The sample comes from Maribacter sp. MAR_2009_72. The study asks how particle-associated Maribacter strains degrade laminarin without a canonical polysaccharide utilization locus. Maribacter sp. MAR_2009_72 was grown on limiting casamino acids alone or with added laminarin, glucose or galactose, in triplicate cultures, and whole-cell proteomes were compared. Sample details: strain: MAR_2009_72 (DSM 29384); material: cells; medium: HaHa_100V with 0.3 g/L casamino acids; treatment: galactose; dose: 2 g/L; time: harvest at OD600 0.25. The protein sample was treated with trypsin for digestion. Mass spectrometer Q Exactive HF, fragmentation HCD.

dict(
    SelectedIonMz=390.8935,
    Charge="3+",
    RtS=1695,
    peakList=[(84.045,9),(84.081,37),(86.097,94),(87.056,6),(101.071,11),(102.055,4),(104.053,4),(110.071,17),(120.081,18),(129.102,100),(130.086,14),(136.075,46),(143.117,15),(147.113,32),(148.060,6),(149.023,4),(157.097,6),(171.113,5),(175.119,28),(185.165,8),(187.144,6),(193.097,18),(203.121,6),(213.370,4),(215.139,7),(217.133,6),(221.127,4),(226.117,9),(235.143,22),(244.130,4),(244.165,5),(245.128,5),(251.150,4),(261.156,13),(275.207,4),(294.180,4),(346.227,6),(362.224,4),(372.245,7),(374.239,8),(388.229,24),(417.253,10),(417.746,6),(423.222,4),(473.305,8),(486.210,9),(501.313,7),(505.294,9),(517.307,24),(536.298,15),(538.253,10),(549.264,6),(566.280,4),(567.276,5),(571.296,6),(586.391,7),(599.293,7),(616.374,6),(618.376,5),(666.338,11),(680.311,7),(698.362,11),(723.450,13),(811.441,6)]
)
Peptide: VGYQHIVLNK (0.99)
Molecular formula: C54H87N15O14; Error: +2.5 ppm; Bond coverage: 8 of 9; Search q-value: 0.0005; Measured neutral mass: 1169.659 Da; Order taken from the database: Y3-Q4
Ions assigned: 84.045 [immonium Q-NH3] | 84.081 [immonium K-NH3] | 86.097 [immonium L/I] | 87.056 [immonium N] | 101.071 [immonium Q] | 110.071 [immonium H] | 129.102 [a2+] | 130.086 [y1-NH3+] | 136.075 [immonium Y] | 147.113 [y1+] | 157.097 [b2+] | 244.130 [y2-NH3+] | 251.150 [internal HI] | 261.156 [y2+] | 362.224 [y6++] | 374.239 [y3+] | 417.746 [y7-NH3++] | 473.305 [y4+] | 486.210 [internal GYQH] | 536.298 [y9++] | 586.391 [y5+] | 698.362 [b6+] | 723.450 [y6+]